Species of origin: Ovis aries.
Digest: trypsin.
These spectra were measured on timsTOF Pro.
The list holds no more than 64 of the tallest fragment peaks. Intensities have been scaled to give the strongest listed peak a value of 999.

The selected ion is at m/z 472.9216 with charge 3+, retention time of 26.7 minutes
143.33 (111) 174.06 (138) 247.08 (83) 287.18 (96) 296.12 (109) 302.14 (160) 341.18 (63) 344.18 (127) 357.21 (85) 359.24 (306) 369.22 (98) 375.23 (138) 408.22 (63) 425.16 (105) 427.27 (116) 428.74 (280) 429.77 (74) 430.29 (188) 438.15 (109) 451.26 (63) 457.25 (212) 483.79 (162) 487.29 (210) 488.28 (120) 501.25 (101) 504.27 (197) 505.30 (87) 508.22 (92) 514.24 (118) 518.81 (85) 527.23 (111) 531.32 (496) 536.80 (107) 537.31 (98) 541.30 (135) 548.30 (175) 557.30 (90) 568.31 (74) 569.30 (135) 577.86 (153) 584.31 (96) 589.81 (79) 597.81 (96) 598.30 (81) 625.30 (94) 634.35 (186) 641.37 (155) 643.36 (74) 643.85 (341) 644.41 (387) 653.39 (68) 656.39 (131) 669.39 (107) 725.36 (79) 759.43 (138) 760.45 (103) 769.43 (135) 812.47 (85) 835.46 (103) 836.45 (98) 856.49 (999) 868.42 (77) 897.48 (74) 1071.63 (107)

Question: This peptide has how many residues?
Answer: Residue count: 13.

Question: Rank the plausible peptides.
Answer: MDVSKPDLTAALR, 99%

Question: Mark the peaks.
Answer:
y3	359.24
y5	531.32
y6	644.41
y7	759.43
y8	856.49
y8 2+	428.74
y10	1071.63
y12 2+	643.36
b2	247.08
y9-H2O 2+	483.79
y12-H2O 2+	634.35
b8-H2O	868.42
internal-DVS	302.14
internal-KPD	341.18
internal-LTAA	357.21

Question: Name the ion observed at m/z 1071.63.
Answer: m/z 1071.63 is assigned as y10, that is, the last 10 residues (SKPDLTAALR), charge 1+.

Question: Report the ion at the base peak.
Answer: It is y8 at m/z 856.49: the last 8 residues (PDLTAALR), charge 1+.

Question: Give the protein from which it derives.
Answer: Vimentin (JEQ12_004197, A0A6P3EK74), residues 258 to 270.

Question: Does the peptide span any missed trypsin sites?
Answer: There are none.